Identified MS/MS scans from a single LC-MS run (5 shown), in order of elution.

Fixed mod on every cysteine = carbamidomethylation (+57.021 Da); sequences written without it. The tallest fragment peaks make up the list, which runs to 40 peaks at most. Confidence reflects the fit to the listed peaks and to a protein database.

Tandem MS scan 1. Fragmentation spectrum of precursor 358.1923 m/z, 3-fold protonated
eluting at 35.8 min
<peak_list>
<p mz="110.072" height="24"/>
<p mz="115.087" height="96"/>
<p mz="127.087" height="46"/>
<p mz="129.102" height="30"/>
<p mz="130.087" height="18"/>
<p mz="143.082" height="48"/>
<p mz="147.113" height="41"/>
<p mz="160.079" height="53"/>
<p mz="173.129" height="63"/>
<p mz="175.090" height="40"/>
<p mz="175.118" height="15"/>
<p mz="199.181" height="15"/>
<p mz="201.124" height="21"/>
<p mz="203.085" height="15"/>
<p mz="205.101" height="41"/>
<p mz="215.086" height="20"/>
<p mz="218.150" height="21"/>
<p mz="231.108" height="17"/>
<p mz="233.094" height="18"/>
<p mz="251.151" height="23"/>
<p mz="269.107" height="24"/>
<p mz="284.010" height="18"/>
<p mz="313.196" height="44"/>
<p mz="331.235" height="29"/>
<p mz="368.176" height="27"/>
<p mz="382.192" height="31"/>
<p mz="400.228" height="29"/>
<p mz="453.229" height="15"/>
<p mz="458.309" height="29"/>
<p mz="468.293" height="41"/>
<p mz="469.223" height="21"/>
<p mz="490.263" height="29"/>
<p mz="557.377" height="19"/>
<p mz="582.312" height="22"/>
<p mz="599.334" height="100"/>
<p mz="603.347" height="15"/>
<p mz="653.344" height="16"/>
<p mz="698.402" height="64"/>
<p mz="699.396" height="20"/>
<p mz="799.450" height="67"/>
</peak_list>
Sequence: AAMTVMHLAK
Posterior probability: 99%
Other candidates: none close
Mass error: -1.7 ppm; Matched intensity: 70%; Order not shown by the fragments: none
What each peak is:
110.072: immonium H
115.087: a2
129.102: y1-18
130.087: y1-17
143.082: b2
147.113: y1
175.090: int AM-28
201.124: y2-17
203.085: int AM
205.101: int MT-28
215.086: int MT-18
218.150: y2
233.094: int MT
251.151: int HL
269.107: int MH
331.235: y3
368.176: int VMH
382.192: int MHL
400.228: y7^2
453.229: int MHLA
468.293: y4
469.223: int TVMH
582.312: y5-17
599.334: y5
698.402: y6
799.450: y7

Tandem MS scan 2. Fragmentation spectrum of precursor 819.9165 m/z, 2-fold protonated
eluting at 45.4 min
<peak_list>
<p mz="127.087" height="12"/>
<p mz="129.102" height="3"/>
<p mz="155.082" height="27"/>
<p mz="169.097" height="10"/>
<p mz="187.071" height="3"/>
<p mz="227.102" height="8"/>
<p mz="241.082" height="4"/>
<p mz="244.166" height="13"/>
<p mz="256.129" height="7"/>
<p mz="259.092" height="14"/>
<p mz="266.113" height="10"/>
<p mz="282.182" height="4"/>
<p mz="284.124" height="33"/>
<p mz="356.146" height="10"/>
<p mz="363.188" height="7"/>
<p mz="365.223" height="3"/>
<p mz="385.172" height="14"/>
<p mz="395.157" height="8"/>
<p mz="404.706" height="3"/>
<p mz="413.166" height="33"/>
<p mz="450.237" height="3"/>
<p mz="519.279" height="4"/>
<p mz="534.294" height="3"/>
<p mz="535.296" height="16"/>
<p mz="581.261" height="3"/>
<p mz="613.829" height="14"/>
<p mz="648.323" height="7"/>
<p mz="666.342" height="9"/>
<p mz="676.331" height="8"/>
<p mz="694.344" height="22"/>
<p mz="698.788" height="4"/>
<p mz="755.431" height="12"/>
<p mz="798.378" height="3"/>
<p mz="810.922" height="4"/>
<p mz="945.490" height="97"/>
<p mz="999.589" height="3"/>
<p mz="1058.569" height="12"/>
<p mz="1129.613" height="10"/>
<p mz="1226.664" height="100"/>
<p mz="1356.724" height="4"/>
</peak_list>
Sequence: GPEEPALPSLEGVSEK
Posterior probability: 99%
Other candidates: none close
Mass error: +2.2 ppm; Matched intensity: 88%; Order not shown by the fragments: G1-P2, P8-L10, G12-V13, S14-K16
What each peak is:
127.087: a2
129.102: y1-18
155.082: b2
169.097: int PA
187.071: int EG
227.102: int PE
241.082: int EE-18
256.129: a3
259.092: int EE
266.113: b3-18
282.182: int PAL
284.124: b3
356.146: int PEE
363.188: y3
385.172: a4
395.157: b4-18
413.166: b4
519.279: y5
581.261: b6
613.829: y12^2
648.323: y6
666.342: a7
676.331: b7-18
694.344: b7
945.490: y9
1058.569: y10
1129.613: y11
1226.664: y12

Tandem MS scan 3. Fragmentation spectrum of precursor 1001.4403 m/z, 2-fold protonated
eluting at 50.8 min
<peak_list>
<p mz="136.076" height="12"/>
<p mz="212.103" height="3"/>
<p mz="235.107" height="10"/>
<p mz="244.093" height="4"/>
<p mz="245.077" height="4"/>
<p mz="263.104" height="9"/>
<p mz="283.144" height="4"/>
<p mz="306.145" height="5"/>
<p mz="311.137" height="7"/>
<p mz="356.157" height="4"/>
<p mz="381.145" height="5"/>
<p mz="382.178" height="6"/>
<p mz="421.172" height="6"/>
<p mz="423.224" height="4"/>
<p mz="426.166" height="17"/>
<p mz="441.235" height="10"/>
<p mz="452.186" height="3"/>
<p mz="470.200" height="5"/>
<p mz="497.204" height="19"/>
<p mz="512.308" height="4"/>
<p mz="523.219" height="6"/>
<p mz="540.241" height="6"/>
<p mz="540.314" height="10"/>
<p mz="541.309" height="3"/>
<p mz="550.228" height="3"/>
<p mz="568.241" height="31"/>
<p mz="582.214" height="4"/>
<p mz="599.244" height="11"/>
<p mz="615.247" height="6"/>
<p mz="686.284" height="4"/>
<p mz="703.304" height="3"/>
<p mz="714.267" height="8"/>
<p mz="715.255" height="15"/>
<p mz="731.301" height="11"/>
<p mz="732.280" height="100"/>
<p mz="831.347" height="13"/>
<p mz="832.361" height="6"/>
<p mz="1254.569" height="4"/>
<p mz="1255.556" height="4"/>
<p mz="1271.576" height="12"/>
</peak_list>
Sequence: DFYAAYPLTEVPNGSNED
Posterior probability: 90%
Other candidates: none close
Mass error: +1.0 ppm; Matched intensity: 81%; Order not shown by the fragments: D1-F2, P7-E10, P12-D18
What each peak is:
136.076: immonium Y
212.103: int PN
235.107: a2
244.093: int NE
245.077: y2-18
263.104: b2
283.144: int FY-28
306.145: int YAA
311.137: int FY
356.157: int PNGS
382.178: int FYA
426.166: b3
441.235: int PLTE
470.200: int PNGSN
497.204: b4
550.228: b5-18
568.241: b5
599.244: int PNGSNE
703.304: a6
714.267: y7-18
715.255: y7-17
731.301: b6
732.280: y7
831.347: y8
1271.576: y12

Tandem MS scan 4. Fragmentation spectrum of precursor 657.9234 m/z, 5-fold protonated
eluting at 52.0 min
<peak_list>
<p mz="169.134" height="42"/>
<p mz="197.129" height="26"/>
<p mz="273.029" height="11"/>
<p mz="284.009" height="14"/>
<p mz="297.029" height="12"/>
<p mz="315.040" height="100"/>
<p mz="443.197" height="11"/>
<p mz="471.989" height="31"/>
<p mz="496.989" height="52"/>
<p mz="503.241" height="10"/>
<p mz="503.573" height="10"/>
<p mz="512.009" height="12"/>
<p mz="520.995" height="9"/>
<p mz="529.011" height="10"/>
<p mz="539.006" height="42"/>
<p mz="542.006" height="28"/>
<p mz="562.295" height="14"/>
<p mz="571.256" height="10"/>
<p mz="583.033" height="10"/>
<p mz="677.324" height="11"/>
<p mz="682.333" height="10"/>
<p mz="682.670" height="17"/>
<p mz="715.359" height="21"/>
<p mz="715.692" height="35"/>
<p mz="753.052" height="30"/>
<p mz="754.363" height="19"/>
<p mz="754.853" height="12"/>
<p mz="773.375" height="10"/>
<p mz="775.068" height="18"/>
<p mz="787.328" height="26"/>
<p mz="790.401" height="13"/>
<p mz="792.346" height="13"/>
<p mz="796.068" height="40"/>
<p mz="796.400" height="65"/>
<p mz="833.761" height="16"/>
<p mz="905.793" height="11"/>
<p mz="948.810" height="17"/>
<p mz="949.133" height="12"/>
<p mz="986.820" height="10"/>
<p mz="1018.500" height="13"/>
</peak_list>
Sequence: PVMDGASEIELVFRPHPTLM[Oxidation]EKDDSAQTR
Posterior probability: 90%
Other candidates: none close
Mass error: +0.0 ppm; Matched intensity: 51%; Order not shown by the fragments: P1-V2, G5-A6, S7-E8, F13-H16, P17-K22, S25-R29
What each peak is:
169.134: a2
197.129: b2
443.197: b4
503.241: y13^3
503.573: y13^3 M+1
562.295: y5
571.256: b6
677.324: y6
682.333: y17^3
682.670: y17^3 M+1
715.359: y18^3
715.692: y18^3 M+1
753.052: y19^3
754.363: y13^2
787.328: b8
792.346: y7
796.068: y20^3
796.400: y20^3 M+1
833.761: y21^3
905.793: y23^3
986.820: y26^3

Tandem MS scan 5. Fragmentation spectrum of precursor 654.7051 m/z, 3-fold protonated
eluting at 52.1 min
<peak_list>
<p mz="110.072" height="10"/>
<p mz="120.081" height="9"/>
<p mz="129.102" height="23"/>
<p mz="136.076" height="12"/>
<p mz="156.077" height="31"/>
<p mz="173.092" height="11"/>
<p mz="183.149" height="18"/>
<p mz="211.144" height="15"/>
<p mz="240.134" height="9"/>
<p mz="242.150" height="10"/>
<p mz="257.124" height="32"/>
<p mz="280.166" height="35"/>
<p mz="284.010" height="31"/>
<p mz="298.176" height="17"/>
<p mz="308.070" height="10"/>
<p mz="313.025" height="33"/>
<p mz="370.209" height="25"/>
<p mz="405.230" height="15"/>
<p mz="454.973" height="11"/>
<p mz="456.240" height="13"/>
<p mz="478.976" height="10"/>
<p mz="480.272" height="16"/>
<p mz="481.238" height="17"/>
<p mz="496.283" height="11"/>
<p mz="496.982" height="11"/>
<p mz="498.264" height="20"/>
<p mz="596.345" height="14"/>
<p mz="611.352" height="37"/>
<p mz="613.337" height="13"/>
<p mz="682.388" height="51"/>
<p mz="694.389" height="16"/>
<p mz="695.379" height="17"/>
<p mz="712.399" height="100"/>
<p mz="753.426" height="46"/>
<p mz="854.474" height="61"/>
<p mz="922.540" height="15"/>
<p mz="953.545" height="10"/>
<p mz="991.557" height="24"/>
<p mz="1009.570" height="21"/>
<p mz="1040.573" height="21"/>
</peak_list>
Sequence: KQPTGTVPLSVTAALQLTH
Posterior probability: 99%
Other candidates: none close
Mass error: -0.6 ppm; Matched intensity: 80%; Order not shown by the fragments: K1-V7
What each peak is:
110.072: immonium H
120.081: b2-18^2
156.077: y1
173.092: int TA
183.149: int PL-28
211.144: int PL
240.134: b2-17
242.150: int LQ
257.124: y2
280.166: int TVP-18
298.176: int TVP
370.209: y3
405.230: b8^2
481.238: y4-17
496.283: b10-18^2
498.264: y4
596.345: b12-18^2
611.352: y5
682.388: y6
694.389: b7-18
695.379: b7-17
712.399: b7
753.426: y7
854.474: y8
922.540: b9
953.545: y9
991.557: b10-18
1009.570: b10
1040.573: y10

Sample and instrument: Derived from Homo sapiens. Note that fragmentation was by HCD.